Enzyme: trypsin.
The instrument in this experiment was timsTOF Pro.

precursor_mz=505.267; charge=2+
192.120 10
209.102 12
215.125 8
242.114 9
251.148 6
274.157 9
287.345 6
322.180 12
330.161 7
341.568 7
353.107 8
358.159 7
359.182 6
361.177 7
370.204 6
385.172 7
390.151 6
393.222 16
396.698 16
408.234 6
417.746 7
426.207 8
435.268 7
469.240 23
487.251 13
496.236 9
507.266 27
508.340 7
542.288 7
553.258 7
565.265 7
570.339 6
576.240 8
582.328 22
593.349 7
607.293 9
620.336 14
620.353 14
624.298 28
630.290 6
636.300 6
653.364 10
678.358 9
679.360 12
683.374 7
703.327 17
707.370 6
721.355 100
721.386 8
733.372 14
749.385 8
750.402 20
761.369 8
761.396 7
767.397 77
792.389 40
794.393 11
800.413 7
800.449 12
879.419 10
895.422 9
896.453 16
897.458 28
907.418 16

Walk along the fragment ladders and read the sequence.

Taking the precursor at m/z 505.267 with its charge of 2+, we get a neutral mass of 1008.519 Da.

The y ladder begins at 19.018 (water plus a proton) and is read from the C-terminus:
y? 469.240: +450.222 = a gap, not read here
y? 582.328: +113.088 = L/I
y? 653.364: +71.036 = A
y? 767.397: +114.033 = N
y? 896.453: +129.056 = E
Gap from the last y ion to MH+: 113.07 = L/I

From a start of one proton (1.007), the b ions read from the N-terminal end:
b? 678.358: +677.351 = a gap, not read here
b? 749.385: +71.027 = A
What is left from the last b ion to MH+ less water: 242.13 = a mass that would fit E + L/I, or K + N

Between the cleavages of b 678.358 and y 469.240, by the precursor mass: 137.06 = H

Combined: LENALHA(242.13 Da). These steps give only the mass of each gap. Leu and Ile weigh the same, so both are written L.

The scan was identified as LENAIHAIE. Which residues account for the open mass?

242.13: IE, 242.127 by calculation
Its calculated mass is 1008.524 Da, and the precursor gives 1008.519.

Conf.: very strong, 99%
What each peak is: 469.240 = y4, 582.328 = y5, 653.364 = y6, 678.358 = b6, 749.385 = b7, 767.397 = y7, 879.419 = y8-NH3, 896.453 = y8